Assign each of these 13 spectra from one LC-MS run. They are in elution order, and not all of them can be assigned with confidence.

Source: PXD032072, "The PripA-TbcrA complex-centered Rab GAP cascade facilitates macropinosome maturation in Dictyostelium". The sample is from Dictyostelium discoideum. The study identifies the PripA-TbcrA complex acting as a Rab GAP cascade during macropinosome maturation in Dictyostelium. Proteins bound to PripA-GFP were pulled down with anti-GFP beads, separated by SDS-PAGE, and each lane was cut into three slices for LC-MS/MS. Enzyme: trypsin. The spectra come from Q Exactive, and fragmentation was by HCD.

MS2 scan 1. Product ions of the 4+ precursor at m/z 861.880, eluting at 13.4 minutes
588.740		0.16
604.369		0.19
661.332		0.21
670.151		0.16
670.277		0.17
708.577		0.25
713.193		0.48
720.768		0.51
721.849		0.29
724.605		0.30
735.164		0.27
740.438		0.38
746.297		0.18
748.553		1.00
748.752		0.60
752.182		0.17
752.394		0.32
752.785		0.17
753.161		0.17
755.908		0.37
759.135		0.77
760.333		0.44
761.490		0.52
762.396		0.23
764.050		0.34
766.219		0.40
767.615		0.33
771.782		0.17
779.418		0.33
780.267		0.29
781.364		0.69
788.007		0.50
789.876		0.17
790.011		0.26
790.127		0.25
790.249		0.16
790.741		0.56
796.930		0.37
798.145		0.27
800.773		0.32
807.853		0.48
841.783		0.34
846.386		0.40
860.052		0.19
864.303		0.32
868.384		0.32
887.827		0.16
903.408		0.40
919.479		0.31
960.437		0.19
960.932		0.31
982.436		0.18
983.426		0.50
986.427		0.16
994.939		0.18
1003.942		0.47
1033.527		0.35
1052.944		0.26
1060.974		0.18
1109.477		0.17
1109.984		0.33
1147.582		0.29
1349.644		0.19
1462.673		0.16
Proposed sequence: GGGSGIHTNSNNNNNSNNNNNN[Deamidated]SNNNSNTDKIK - very low; alternatively GGGSGIHTNSNNNNNSNNNN[Deamidated]NNSNNNSNTDKIK - very low; alternatively GGGSGIHTNSNNNNNSNNN[Deamidated]NNNSNNNSNTDKIK - very low; alternatively GGGSGIHTNSNNNNNSNNNNNNSN[Deamidated]NNSNTDKIK - very low
The peaks do not settle the modification site.
Neutral mass: 3443.491 Da
Fragment assignments (first sequence): y5 (604.37), b9 (781.36), y15²⁺ (846.39), b10 (868.38), y16²⁺ (903.41), y8 (919.48), y17²⁺ (960.44), y17²⁺ isotope (960.93), b11 (982.44), y18-H2O²⁺ (994.94), y18²⁺ (1003.94), y9 (1033.53), y19²⁺ (1060.97), y20-NH3²⁺ (1109.48), y20-NH3²⁺ isotope (1109.98), y10 (1147.58), y12 (1349.64)

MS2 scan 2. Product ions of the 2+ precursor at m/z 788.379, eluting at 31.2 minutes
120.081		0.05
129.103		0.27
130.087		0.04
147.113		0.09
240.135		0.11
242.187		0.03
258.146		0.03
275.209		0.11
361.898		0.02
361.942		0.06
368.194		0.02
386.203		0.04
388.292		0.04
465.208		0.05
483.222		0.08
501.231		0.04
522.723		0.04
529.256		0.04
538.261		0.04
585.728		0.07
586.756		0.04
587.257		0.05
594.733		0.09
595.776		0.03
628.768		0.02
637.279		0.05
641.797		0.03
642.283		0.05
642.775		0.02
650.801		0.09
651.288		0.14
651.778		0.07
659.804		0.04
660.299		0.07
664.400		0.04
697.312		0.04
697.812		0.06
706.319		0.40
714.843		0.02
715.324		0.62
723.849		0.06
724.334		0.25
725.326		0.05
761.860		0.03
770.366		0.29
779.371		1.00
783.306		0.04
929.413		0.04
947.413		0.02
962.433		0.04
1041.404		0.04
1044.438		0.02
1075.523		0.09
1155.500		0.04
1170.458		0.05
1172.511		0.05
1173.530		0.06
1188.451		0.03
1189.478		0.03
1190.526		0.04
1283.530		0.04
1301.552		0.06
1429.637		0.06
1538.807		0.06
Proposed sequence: EKQDLMEFEIKK with a calcium ion in place of two protons (+37.947 Da) (unlocalised) - high
Source protein: PH domain-containing protein DDB_G0275795 (DDB_G0275795, Q1ZXL0)
Neutral mass: 1574.743 Da
Fragment assignments: imm(F) (120.08), y1-H2O (129.10), y1-NH3 (130.09), y1 (147.11), b2-H2O (240.14), int IK (242.19), b2 (258.15), y2 (275.21), b3-H2O (368.19), b3 (386.20), y3 (388.29), b4-H2O (483.22), b4 (501.23), y8-H2O²⁺ (529.26), y8²⁺ (538.26), b9-H2O²⁺ (585.73), y9-NH3²⁺ (587.26), b9²⁺ (594.73), y9²⁺ (595.78), y10-H2O²⁺ (650.80), y10-NH3²⁺ (651.29), y10²⁺ (659.80), y5 (664.40), b11-H2O²⁺ (706.32), y11-H2O²⁺ (714.84), b11²⁺ (715.32), y11²⁺ (723.85), precursor-H2O²⁺ (779.37), y7 (962.43), b8-H2O (1041.40), y8 (1075.52), b9-H2O (1170.46), y9-H2O (1172.51), y9-NH3 (1173.53), b9 (1188.45), y9 (1190.53), b10-H2O (1283.53), b10 (1301.55), b11 (1429.64)

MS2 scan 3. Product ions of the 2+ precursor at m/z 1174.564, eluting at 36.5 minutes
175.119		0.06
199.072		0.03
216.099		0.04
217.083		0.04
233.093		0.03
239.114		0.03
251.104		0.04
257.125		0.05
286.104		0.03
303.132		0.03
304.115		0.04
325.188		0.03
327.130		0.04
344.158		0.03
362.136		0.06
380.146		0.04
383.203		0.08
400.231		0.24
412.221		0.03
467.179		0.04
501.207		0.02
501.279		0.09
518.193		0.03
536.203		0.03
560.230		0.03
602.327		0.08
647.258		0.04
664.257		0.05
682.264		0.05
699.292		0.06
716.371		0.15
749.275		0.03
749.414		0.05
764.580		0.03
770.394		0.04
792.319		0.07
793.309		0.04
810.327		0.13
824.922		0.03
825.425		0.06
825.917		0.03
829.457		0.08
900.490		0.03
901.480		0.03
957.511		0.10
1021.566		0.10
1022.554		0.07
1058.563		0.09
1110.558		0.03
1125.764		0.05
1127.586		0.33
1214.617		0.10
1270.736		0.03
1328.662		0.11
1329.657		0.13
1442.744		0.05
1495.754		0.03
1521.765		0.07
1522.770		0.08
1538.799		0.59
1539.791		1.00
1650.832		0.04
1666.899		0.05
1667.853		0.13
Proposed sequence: YSESSQQPLNSS[Dehydrated]TGAINTTPQR - high
PTMs: dehydration on S12
Bond coverage: 17 of 21
Source protein: PH domain-containing protein DDB_G0275795 (DDB_G0275795, Q1ZXL0)
Neutral mass: 2347.113 Da
Fragment assignments: y1 (175.12), int SE-H2O (199.07), int SQ (216.10), int SE (217.08), b2-H2O (233.09), b2 (251.10), int QQ (257.13), int SES-H2O (286.10), int SSQ (303.13), int SES (304.12), int PLN (325.19), int SQQ (344.16), b3-H2O (362.14), b3 (380.15), y3-NH3 (383.20), y3 (400.23), int PLNS (412.22), b4 (467.18), y4 (501.28), b5-H2O (536.20), y5 (602.33), b6-H2O (664.26), b6 (682.26), y6 (716.37), b7-H2O (792.32), b7-NH3 (793.31), b7 (810.33), y16-H2O²⁺ (824.92), y16-NH3²⁺ (825.43), y7 (829.46), y8 (900.49), y9 (957.51), y10 (1058.56), y11-NH3 (1110.56), y11 (1127.59), y12 (1214.62), y13 (1328.66), y13 isotope (1329.66), y15-NH3 (1521.77), y15-NH3 isotope (1522.77), y15 (1538.80), y15 isotope (1539.79)

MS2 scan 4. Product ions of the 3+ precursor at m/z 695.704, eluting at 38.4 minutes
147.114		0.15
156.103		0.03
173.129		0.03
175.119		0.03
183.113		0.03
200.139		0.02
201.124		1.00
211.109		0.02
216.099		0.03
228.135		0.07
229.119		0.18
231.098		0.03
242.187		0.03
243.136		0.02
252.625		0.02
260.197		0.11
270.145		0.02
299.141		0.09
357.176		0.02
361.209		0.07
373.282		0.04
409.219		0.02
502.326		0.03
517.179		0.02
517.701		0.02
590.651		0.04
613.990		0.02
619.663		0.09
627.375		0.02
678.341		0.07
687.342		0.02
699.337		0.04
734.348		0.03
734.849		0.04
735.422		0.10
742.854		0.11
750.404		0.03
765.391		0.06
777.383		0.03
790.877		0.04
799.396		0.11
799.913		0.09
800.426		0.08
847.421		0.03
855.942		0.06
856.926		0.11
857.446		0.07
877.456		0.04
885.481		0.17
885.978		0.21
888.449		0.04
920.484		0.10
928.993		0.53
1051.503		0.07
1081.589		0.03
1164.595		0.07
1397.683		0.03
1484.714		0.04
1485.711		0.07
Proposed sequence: DLSGNEESKRPE[Methyl]NLEILK - very low; alternatively DLSGNEE[Methyl]SKRPENLEILK - very low
The peaks do not settle the modification site.
Neutral mass: 2084.090 Da
Fragment assignments (first sequence): y1 (147.11), int NL-CO (200.14), a2 (201.12), b2-H2O (211.11), int NL (228.14), b2 (229.12), y2-H2O (242.19), int LE (243.14), y2 (260.20), int NLE (357.18), y3 (373.28), y4 (502.33), y15³⁺ (590.65), y16³⁺ (619.66), y12²⁺ (735.42), y15²⁺ (885.48), y15²⁺ isotope (885.98), y16-NH3²⁺ (920.48), y16²⁺ (928.99)

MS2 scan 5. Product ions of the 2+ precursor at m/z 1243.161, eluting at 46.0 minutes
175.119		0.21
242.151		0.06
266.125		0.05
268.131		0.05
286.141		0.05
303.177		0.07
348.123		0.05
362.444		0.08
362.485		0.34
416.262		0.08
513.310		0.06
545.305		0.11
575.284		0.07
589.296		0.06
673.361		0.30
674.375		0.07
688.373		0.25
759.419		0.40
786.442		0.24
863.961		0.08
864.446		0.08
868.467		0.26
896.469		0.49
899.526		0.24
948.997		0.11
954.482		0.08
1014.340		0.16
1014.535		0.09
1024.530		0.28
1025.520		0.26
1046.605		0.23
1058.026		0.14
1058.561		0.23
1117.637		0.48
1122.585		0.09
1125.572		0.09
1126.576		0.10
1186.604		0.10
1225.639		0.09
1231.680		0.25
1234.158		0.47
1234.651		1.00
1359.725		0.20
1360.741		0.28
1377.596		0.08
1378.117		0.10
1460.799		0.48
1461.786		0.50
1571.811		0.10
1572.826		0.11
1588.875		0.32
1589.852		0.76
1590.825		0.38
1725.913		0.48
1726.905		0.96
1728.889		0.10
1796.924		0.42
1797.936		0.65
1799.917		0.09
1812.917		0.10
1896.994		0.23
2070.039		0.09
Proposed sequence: IKESMVAHQTQ[Deamidated]NAFLLQEIQR - moderate; alternatively IKESMVAHQTQN[Deamidated]AFLLQEIQR - very low; alternatively IKESMVAHQ[Deamidated]TQNAFLLQEIQR - very low
The peaks do not settle the modification site.
Source protein: PH domain-containing protein DDB_G0275795 (DDB_G0275795, Q1ZXL0)
Neutral mass: 2484.307 Da
Fragment assignments (first sequence): y1 (175.12), int LQ (242.15), int HQ (266.13), y2 (303.18), int ESM (348.12), y3 (416.26), y4 (545.31), b5 (589.30), y5 (673.36), b6 (688.37), b7 (759.42), y6 (786.44), y14²⁺ (863.96), a8 (868.47), b8 (896.47), y7 (899.53), y16²⁺ (949.00), y17²⁺ (1014.54), b9 (1024.53), y8 (1046.61), y18²⁺ (1058.03), y9 (1117.64), b10 (1125.57), b10 isotope (1126.58), y20²⁺ (1186.60), y10 (1231.68), precursor-H2O²⁺ (1234.16), precursor-NH3²⁺ (1234.65), y11 (1360.74), y12 (1461.79), y13-H2O (1571.81), y13-NH3 (1572.83), y13 (1589.85), y14 (1726.91), y15 (1797.94), b16 (1812.92), y16 (1896.99), b18 (2070.04)

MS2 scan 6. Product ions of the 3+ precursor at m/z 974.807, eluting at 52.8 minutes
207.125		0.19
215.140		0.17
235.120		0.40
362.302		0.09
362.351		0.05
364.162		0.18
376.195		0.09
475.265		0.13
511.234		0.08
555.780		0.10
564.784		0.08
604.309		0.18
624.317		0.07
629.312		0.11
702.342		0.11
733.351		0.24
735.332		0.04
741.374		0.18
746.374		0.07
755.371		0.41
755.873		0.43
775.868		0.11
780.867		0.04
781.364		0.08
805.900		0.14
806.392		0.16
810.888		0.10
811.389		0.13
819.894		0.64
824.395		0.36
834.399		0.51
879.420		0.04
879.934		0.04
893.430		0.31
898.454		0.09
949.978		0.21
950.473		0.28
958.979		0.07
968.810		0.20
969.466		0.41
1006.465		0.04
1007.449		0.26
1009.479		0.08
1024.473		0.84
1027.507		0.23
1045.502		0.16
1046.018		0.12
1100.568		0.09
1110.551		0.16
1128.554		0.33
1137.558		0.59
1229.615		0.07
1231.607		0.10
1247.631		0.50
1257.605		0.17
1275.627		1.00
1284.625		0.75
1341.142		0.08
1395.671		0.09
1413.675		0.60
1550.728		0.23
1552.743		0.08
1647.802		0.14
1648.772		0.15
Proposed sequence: ELESSRPVETFPHEFLW[Trp->Kynurenin]TEEVNSR - high
PTMs: oxidation to kynurenine on W17
Bond coverage: 14 of 23
Source protein: PH domain-containing protein DDB_G0275795 (DDB_G0275795, Q1ZXL0)
Neutral mass: 2921.399 Da
Fragment assignments: int PH-CO (207.13), a2 (215.14), int PH (235.12), int PHE (364.16), y3 (376.20), y4 (475.27), int FPHE (511.23), b10-H2O²⁺ (555.78), b10²⁺ (564.78), y5 (604.31), int PHEFL (624.32), b11-H2O²⁺ (629.31), b6 (702.34), y6 (733.35), b13-H2O²⁺ (746.37), b13²⁺ (755.37), b13²⁺ isotope (755.87), y12²⁺ (775.87), b14-H2O²⁺ (810.89), b14-NH3²⁺ (811.39), b14²⁺ (819.89), y13²⁺ (824.40), y7 (834.40), b15²⁺ (893.43), b16²⁺ (949.98), b16²⁺ isotope (950.47), precursor-H2O³⁺ (968.81), y8-H2O (1006.47), y8-NH3 (1007.45), y8 (1024.47), b9 (1027.51), a10 (1100.57), b10-H2O (1110.55), b10 (1128.55), y9 (1137.56), a11 (1247.63), b11-H2O (1257.61), b11 (1275.63), y10 (1284.63), y11-H2O (1395.67), y11 (1413.68), y12 (1550.73), y13 (1647.80)

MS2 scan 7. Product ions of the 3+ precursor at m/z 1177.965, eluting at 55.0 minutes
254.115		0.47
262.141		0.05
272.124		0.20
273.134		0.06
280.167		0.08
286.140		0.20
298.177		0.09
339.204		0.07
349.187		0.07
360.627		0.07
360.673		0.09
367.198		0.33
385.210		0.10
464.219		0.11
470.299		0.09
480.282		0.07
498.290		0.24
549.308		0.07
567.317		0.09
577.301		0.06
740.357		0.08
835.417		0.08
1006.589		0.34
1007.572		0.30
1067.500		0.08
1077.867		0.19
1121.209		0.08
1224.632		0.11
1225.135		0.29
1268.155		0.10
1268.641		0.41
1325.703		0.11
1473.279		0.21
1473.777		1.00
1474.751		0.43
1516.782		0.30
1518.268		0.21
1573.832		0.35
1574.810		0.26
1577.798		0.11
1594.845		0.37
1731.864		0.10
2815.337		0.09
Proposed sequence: SPSILSPSLLSPTLQNYHPTFQDTRPHGIPTK picked at isotope +2 - low; alternatively SPSILSPSLLSPTLQN[Deamidated]YHPTFQDTRPHGIPTK picked at isotope +1 - very low; alternatively SPSILSPSLLSPTLQ[Deamidated]NYHPTFQDTRPHGIPTK picked at isotope +1 - very low
Deamidation and a 13C precursor both add about 1 Da.
Neutral mass: 3530.873 Da (M+2 peak)
Fragment assignments (first sequence): b3-H2O (254.12), b3 (272.12), int PSI-H2O (280.17), int SPT (286.14), int PSI (298.18), b4-H2O (367.20), b4 (385.21), a5 (470.30), b5-H2O (480.28), b5 (498.29), b6-H2O (567.32), y9 (1006.59), y21²⁺ (1224.63), y21²⁺ isotope (1225.14), y22²⁺ (1268.16), y26²⁺ (1473.28), y26²⁺ isotope (1473.78), y27²⁺ (1516.78), y14-NH3 (1577.80), y14 (1594.85), y15 (1731.86)

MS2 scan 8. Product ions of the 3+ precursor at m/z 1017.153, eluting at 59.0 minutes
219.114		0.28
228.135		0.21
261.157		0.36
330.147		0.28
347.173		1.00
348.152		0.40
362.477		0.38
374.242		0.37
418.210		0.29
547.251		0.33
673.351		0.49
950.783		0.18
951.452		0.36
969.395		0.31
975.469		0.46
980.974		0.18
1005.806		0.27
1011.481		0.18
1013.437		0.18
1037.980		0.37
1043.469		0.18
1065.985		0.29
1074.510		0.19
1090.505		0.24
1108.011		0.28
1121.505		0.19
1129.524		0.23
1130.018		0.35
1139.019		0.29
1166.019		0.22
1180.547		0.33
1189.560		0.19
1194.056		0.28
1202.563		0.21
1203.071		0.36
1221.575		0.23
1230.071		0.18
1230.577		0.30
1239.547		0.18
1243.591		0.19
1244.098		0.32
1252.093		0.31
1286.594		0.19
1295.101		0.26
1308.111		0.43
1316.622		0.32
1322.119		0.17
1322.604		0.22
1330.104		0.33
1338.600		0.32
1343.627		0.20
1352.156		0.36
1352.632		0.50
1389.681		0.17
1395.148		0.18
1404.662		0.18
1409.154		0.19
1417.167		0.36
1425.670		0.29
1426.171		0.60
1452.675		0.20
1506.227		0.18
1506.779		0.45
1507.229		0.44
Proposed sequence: AQFAEVQEQLNQVHSLVDSNTPSDLNK and a calcium ion in place of two protons (+37.947 Da), position not fixed by the fragments - low
Neutral mass: 3048.437 Da
Fragment assignments: int FA (219.11), int VQ (228.14), y2 (261.16), b3-NH3 (330.15), b3 (347.17), y3 (374.24), b4 (418.21), b5 (547.25), y6 (673.35), y25³⁺ (950.78), y9 (975.47), precursor-NH3³⁺ (1011.48), b18²⁺ (1037.98), y10 (1090.51), b20-H2O²⁺ (1129.52), b20-NH3²⁺ (1130.02), b21-NH3²⁺ (1180.55), y11 (1189.56), y21-NH3²⁺ (1194.06), y21²⁺ (1202.56), y21²⁺ isotope (1203.07), y22-NH3²⁺ (1243.59), y22-NH3²⁺ isotope (1244.10), y22²⁺ (1252.09), y23-NH3²⁺ (1308.11), y23²⁺ (1316.62), b24-NH3²⁺ (1330.10), b24²⁺ (1338.60), y24-NH3²⁺ (1343.63), y13 (1389.68), b25²⁺ (1395.15), y25-NH3²⁺ (1417.17), y25²⁺ (1425.67), y25²⁺ isotope (1426.17)

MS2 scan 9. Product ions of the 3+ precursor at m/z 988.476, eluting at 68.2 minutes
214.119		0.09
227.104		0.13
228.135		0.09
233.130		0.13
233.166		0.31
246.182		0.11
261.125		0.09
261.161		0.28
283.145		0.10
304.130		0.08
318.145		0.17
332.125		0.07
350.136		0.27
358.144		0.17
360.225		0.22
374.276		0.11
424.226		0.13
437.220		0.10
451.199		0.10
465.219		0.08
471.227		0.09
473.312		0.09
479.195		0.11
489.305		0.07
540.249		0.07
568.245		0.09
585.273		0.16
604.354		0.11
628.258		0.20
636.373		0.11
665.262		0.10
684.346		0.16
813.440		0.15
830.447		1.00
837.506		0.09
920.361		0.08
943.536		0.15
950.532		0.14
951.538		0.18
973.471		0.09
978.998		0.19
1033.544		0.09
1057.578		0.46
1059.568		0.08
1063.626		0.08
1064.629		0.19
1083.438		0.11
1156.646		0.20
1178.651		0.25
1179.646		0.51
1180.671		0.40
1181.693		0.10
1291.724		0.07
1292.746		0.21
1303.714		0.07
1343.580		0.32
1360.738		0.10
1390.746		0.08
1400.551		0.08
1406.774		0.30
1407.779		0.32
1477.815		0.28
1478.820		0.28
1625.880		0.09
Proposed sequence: LFYYEKEGD[Dehydrated]SEPYGFVNLPEMINVK - moderate; alternatively LFYYEKEGDS[Dehydrated]EPYGFVNLPEMINVK - very low; alternatively LFYYEKEGDSE[Dehydrated]PYGFVNLPEMINVK - very low
The peaks do not settle the modification site.
Source protein: PH domain-containing protein DDB_G0275795 (DDB_G0275795, Q1ZXL0)
Neutral mass: 2962.406 Da
Fragment assignments (first sequence): a2 (233.17), y2 (246.18), b2 (261.16), int PYG (318.15), int PEM (358.14), y3 (360.23), b3 (424.23), int PYGF (465.22), int LPEM (471.23), y4 (473.31), int PEMIN (585.27), y5 (604.35), int PEMINV (684.35), y7 (830.45), y8 (943.54), b7 (973.47), y9 (1057.58), y10 (1156.65), y11 (1303.71), b11 (1343.58), y12 (1360.74)

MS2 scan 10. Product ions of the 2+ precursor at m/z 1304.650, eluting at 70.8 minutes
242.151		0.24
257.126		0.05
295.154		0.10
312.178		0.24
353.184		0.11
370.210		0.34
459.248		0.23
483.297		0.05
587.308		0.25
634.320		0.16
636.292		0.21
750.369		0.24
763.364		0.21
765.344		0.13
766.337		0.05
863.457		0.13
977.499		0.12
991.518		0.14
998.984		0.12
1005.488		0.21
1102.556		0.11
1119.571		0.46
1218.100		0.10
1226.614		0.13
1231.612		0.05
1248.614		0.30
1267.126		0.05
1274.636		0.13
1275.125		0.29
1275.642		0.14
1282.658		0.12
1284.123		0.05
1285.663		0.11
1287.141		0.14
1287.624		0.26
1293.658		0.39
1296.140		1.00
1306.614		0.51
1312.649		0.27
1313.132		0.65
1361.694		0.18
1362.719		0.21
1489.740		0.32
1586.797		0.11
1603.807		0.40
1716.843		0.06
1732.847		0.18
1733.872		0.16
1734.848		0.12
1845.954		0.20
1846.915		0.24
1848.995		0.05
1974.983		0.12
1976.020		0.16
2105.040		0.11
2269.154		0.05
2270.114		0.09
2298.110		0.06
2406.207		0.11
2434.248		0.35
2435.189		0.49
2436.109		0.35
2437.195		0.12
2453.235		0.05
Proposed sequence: IQQIEELENQLEQQLYQFHR and a sodium ion in place of a proton (+21.982 Da), position not fixed by the fragments - high
Source protein: PH domain-containing protein DDB_G0275795 (DDB_G0275795, Q1ZXL0)
Neutral mass: 2607.285 Da
Fragment assignments: b2 (242.15), int QQ (257.13), y2-NH3 (295.15), y2 (312.18), b3-NH3 (353.18), b3 (370.21), y3 (459.25), b4 (483.30), y4 (587.31), b5 (634.32), y5 (750.37), b6 (763.36), y6 (863.46), a8 (977.50), y7 (991.52), b8 (1005.49), y8-NH3 (1102.56), y8 (1119.57), y9 (1248.61), precursor-NH3²⁺ (1296.14), y10 (1361.69), b12 (1489.74), y12-NH3 (1586.80), y12 (1603.81), y13 (1732.85), y14 (1845.95), y15 (1974.98)

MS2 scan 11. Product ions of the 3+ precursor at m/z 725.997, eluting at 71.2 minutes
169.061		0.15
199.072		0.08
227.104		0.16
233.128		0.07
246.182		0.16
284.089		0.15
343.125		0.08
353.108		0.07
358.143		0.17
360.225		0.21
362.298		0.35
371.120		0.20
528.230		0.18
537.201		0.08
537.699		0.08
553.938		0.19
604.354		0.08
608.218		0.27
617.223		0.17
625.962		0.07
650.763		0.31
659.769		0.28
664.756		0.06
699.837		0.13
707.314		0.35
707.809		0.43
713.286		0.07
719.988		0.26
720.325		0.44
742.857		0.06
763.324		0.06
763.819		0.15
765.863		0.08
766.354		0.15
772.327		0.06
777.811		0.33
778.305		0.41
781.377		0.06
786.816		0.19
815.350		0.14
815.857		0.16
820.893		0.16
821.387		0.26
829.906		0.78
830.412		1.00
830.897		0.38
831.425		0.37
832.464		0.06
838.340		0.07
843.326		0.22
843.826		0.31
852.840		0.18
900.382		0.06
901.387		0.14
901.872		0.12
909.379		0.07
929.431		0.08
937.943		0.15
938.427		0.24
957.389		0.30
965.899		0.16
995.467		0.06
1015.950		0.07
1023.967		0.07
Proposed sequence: EGDSEPYGFVNLPEMINVK + a calcium ion in place of two protons (+37.947 Da) (site open) - high
Source protein: PH domain-containing protein DDB_G0275795 (DDB_G0275795, Q1ZXL0)
Neutral mass: 2174.969 Da
Fragment assignments: b2-H2O (169.06), y2 (246.18), b3-H2O (284.09), y3 (360.23), b4-H2O (371.12), y5 (604.35), y12²⁺ (699.84), precursor-H2O³⁺ (719.99), precursor-NH3³⁺ (720.33), y13²⁺ (781.38), y14-H2O²⁺ (820.89), y14-NH3²⁺ (821.39), y14²⁺ (829.91), y14²⁺ isotope (830.41), y16-NH3²⁺ (929.43), y16²⁺ (937.94), y17²⁺ (995.47), y18²⁺ (1023.97)

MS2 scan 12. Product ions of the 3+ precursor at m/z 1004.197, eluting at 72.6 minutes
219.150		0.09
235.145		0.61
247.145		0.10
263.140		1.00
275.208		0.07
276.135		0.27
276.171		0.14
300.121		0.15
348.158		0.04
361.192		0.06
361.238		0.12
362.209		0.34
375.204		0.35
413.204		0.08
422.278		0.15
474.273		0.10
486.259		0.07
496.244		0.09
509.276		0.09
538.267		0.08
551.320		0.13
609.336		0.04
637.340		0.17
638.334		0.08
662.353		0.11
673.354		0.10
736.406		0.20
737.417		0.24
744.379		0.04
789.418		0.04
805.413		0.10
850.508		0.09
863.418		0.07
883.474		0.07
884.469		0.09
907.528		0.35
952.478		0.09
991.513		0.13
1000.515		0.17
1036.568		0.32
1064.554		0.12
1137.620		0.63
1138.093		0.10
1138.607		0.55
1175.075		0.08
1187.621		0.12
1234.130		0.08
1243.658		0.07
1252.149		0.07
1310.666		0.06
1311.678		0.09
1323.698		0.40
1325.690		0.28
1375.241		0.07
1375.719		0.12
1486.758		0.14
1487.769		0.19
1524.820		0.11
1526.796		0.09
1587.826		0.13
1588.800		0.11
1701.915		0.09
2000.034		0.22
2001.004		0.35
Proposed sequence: VYVFQVFKPSDLTYWTEGLK[Carboxymethyl]EFKK - moderate
Neutral mass: 3009.569 Da
Fragment assignments: int VF-CO (219.15), a2 (235.15), int VF (247.15), b2 (263.14), y2 (275.21), int FQ (276.14), int FK (276.17), int PSD (300.12), b3 (362.21), int VFQ (375.20), int PSDL (413.20), y3 (422.28), int VFQV (474.27), int EGLK[Carboxymethyl] (486.26), b4 (509.28), int YVFQ (538.27), y4 (551.32), b5 (637.34), y10²⁺ (662.35), b6 (736.41), y5 (737.42), y6 (850.51), b7 (883.47), y7 (907.53), y16-H2O²⁺ (991.51), y16²⁺ (1000.52), y8 (1036.57), y17²⁺ (1064.55), y9 (1137.62), y18²⁺ (1138.09), y19²⁺ (1187.62), b11 (1310.67), b11 isotope (1311.68), y10 (1323.70), y11 (1486.76), y11 isotope (1487.77), b13 (1524.82), y12 (1587.83)

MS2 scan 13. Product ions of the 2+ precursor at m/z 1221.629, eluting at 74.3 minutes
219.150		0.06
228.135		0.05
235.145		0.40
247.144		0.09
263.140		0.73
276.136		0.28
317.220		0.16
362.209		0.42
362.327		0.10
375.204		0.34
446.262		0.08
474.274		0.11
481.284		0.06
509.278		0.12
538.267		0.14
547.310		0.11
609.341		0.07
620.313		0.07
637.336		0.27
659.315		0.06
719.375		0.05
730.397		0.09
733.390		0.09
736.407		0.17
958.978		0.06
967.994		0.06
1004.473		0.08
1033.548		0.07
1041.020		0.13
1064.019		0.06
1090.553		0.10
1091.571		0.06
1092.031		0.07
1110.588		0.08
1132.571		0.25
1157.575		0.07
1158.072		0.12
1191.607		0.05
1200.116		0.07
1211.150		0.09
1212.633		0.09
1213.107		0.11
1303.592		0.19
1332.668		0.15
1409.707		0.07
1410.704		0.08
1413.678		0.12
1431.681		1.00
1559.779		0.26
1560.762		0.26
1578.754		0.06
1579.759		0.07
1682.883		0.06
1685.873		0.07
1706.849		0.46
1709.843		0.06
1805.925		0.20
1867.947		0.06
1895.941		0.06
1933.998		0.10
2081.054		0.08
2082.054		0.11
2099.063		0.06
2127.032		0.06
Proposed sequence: VYVFQVFKPSDLTYWTEGLK, carrying a sodium ion in place of a proton (+21.982 Da) at an undetermined site - high
Source protein: PH domain-containing protein DDB_G0275795 (DDB_G0275795, Q1ZXL0)
Neutral mass: 2441.243 Da
Fragment assignments: int VF-CO (219.15), int QV (228.14), a2 (235.15), int VF (247.14), b2 (263.14), int FQ (276.14), y3 (317.22), b3 (362.21), int VFQ (375.20), y4 (446.26), int VFQV (474.27), a4 (481.28), b4 (509.28), int YVFQ (538.27), y5 (547.31), a5 (609.34), b5-NH3 (620.31), b5 (637.34), b6-NH3 (719.38), y6 (733.39), b6 (736.41), y16-NH3²⁺ (958.98), y17²⁺ (1041.02), y18²⁺ (1090.55), b18²⁺ (1092.03), y9 (1110.59), precursor-NH3²⁺ (1213.11), b11 (1332.67), y12-H2O (1413.68), y12 (1431.68), y13 (1559.78), y14 (1706.85), y15 (1805.93), a15 (1867.95), b15 (1895.94), y17 (2081.05), y17 isotope (2082.05)